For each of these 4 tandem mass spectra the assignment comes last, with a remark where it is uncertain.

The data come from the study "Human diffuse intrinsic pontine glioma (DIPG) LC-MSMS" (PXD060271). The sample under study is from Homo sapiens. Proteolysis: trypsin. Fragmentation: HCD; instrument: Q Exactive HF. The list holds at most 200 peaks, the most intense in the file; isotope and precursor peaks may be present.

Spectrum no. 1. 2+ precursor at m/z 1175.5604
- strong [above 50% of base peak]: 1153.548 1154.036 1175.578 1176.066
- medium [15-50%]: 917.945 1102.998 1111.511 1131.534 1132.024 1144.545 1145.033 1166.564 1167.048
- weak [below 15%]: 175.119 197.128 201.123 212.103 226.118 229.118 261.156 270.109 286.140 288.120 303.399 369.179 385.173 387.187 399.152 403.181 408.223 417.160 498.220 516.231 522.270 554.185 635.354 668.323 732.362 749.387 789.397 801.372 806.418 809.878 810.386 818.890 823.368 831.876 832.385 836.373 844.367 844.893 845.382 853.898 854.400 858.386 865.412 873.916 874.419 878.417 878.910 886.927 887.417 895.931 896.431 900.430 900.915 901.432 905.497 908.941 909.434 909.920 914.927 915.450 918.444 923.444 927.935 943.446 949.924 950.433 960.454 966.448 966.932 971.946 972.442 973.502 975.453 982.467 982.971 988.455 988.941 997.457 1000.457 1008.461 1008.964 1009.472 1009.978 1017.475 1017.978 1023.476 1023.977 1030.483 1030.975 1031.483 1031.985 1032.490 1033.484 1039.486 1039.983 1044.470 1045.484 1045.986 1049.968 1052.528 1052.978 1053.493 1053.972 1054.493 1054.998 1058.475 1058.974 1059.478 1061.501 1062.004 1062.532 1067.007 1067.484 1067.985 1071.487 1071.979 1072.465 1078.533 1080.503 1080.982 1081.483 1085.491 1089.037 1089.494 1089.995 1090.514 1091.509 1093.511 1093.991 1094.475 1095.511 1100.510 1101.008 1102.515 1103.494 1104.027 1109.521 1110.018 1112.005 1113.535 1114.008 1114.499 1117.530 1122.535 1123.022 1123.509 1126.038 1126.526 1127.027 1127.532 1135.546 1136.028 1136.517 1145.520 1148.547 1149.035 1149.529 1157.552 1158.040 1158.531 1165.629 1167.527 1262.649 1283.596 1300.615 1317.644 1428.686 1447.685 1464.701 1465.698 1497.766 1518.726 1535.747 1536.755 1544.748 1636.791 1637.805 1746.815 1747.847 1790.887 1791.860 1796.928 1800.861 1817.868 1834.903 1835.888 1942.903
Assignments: none made
Sequences that fit: no confident match

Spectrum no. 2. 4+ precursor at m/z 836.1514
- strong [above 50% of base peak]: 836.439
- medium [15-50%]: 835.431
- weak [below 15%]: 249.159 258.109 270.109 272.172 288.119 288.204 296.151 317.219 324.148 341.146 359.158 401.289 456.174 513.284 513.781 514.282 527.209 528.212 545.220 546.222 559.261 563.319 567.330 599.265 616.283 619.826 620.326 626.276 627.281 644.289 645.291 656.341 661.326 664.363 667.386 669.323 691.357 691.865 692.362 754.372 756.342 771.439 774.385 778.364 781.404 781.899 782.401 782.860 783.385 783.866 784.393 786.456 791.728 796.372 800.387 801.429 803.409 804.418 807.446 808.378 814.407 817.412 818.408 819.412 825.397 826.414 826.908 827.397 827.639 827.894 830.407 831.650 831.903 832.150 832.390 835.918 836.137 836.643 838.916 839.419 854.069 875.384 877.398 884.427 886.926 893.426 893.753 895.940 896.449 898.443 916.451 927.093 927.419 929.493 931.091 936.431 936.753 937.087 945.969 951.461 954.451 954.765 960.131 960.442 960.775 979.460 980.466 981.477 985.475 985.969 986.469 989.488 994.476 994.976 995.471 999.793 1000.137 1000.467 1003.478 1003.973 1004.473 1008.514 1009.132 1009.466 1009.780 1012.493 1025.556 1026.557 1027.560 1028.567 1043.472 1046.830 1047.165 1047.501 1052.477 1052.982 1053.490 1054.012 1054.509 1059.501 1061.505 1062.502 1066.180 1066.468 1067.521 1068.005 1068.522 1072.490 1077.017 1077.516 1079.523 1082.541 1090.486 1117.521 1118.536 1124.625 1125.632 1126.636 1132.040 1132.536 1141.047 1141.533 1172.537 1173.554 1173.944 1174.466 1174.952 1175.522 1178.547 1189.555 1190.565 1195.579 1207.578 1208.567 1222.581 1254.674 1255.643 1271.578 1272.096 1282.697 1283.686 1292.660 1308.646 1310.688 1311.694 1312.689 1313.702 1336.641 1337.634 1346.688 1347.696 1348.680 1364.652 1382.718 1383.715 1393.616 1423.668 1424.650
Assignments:
ion	m/z
y3	317.22
internal PEDN	456.17
b5	567.33
internal PDSELG	599.27
b11²⁺	619.83
b11²⁺ isotope	620.33
y6	664.36
b18³⁺	669.32
b14²⁺	781.40
b14²⁺ isotope	781.90
y7	801.43
b15-NH3²⁺	830.41
precursor-H2O⁴⁺	831.65
precursor-NH3⁴⁺	831.90
precursor-NH3⁴⁺ isotope	832.15
b15²⁺	838.92
b15²⁺ isotope	839.42
b16-H2O²⁺	886.93
b23³⁺	893.43
b23³⁺ isotope	893.75
b16²⁺	895.94
b16²⁺ isotope	896.45
y8	898.44
b24³⁺	936.43
b17-NH3²⁺	951.46
b18-H2O²⁺	994.48
b18-H2O²⁺ isotope	994.98
b18-H2O²⁺ 2nd isotope	995.47
b18²⁺	1003.48
b18²⁺ isotope	1003.97
b18²⁺ 2nd isotope	1004.47
b26³⁺	1009.13
b26³⁺ isotope	1009.47
y18-H2O²⁺	1043.47
b27³⁺	1046.83
b27³⁺ isotope	1047.17
b27³⁺ 2nd isotope	1047.50
y18²⁺	1052.48
y18²⁺ isotope	1052.98
y18²⁺ 2nd isotope	1053.49
y9	1061.51
y9 isotope	1062.50
b19-H2O²⁺	1068.01
b19²⁺	1077.02
b19²⁺ isotope	1077.52
b10	1082.54
b20-H2O²⁺	1132.04
b20-H2O²⁺ isotope	1132.54
b20²⁺	1141.05
y10-NH3	1172.54
y10	1189.56
y10 isotope	1190.57
b21²⁺	1222.58
y22-NH3²⁺	1271.58
y11	1336.64
y11 isotope	1337.63
y12	1423.67
Sequences that fit:
* VVRPDSELGERPPEDNQSFQYD[Dehydrated]HEAFLGK (0.35)
* anything else (0.65)

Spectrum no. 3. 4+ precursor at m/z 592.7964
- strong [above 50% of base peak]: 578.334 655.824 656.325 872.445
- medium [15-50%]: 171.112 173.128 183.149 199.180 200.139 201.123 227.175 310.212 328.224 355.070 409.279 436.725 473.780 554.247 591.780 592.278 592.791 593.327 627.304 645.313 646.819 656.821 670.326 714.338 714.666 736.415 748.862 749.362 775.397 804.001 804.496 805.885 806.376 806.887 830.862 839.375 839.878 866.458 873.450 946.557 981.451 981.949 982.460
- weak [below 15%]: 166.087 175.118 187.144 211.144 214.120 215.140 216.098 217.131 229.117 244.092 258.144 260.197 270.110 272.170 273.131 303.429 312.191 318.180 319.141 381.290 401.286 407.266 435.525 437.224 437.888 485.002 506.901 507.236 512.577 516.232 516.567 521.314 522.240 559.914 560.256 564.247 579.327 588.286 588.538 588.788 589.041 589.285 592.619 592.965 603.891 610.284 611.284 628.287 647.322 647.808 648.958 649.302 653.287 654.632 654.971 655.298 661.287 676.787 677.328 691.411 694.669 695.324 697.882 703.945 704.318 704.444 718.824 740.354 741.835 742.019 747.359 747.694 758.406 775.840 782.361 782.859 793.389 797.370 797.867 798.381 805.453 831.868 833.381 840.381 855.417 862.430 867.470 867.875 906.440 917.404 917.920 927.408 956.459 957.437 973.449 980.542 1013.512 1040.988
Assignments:
ion	m/z
b2-NH3	211.14
y2	260.20
internal GNF	319.14
y3	407.27
b8²⁺	436.73
b8²⁺ isotope	437.22
y4	521.31
y5	578.33
precursor-H2O⁴⁺	588.29
precursor-NH3⁴⁺	588.54
precursor-NH3⁴⁺ isotope	588.79
precursor-NH3⁴⁺ 2nd isotope	589.04
precursor⁴⁺	592.79
b6-H2O	627.30
b6-NH3	628.29
b6	645.31
y11-H2O²⁺	646.82
y11-H2O²⁺ isotope	647.32
y11²⁺	655.82
y11²⁺ isotope	656.33
y11²⁺ 2nd isotope	656.82
y6	691.41
y12-NH3²⁺	740.35
y12²⁺	748.86
y12²⁺ isotope	749.36
b7	758.41
b13²⁺	782.36
b13²⁺ isotope	782.86
y13-NH3²⁺	797.37
y13-NH3²⁺ isotope	797.87
y7	805.45
y13²⁺	805.89
b14-NH3²⁺	830.86
b14²⁺	839.38
b14²⁺ isotope	839.88
b14²⁺ 2nd isotope	840.38
b8-NH3	855.42
y14²⁺	862.43
b8	872.45
b8 isotope	873.45
b17²⁺	981.45
b17²⁺ isotope	981.95
Sequences that fit:
* KVNESSLNWPQLENIGNFIK plus a calcium ion in place of two protons (+37.947 Da), site not determined (0.40)
* anything else (0.60)

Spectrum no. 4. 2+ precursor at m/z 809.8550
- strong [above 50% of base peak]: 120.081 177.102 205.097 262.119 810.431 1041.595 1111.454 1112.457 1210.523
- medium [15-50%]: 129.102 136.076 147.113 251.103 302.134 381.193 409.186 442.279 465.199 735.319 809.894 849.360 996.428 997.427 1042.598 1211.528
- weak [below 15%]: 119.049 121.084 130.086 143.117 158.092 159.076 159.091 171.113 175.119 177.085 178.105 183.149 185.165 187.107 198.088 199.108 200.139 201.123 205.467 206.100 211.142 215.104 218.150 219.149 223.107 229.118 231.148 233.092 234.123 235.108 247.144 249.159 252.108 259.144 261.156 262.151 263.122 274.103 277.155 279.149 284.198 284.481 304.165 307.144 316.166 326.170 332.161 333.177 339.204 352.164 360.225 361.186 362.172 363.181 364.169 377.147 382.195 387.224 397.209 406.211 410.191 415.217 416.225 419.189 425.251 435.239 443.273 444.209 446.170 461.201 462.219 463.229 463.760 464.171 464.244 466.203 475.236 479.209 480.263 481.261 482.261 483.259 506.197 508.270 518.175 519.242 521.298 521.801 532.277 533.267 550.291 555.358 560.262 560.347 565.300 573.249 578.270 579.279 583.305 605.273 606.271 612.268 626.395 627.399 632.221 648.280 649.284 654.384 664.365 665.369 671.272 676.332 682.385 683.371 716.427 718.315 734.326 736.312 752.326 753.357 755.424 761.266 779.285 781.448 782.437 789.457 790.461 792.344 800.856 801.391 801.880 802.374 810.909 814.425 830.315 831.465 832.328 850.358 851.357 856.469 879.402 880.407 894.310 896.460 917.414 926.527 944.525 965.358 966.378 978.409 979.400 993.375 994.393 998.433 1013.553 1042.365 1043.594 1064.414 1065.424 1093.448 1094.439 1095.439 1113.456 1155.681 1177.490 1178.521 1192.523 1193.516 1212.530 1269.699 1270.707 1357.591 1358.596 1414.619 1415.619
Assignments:
ion	m/z
immonium F	120.08
immonium F isotope	121.08
y1-H2O	129.10
y1-NH3	130.09
y1	147.11
a2	177.10
a2 isotope	178.11
internal VD-CO	187.11
y2-H2O	200.14
y2-NH3	201.12
b2	205.10
b2 isotope	206.10
internal VD	215.10
y2	218.15
internal FV-CO	219.15
a3	234.12
internal FV	247.14
b3	262.12
b3 isotope	263.12
internal SE[Carbamidomethyl]	274.10
internal GFV	304.17
y3	333.18
internal FGF	352.16
internal FVD	362.17
internal DFN	377.15
a4	381.19
a4 isotope	382.20
b4	409.19
b4 isotope	410.19
y4-H2O	444.21
y4	462.22
internal SE[Carbamidomethyl]ED	518.18
b6-H2O	605.27
y5	648.28
y5 isotope	649.28
y6	735.32
precursor-H2O²⁺	800.86
y7-NH3	832.33
y7	849.36
y7 isotope	850.36
y7 2nd isotope	851.36
y8-H2O	978.41
y8-NH3	979.40
y8	996.43
y8 isotope	997.43
y8 2nd isotope	998.43
y9-H2O	1093.45
y9	1111.45
y9 isotope	1112.46
y9 2nd isotope	1113.46
y10-H2O	1192.52
y10-H2O isotope	1193.52
y10	1210.52
y10 isotope	1211.53
y10 2nd isotope	1212.53
y11	1357.59
y11 isotope	1358.60
y12	1414.62
y12 isotope	1415.62
Sequences that fit:
* GFGFVDFNSE[Carbamidomethyl]EDAK (0.75)
* anything else (0.25)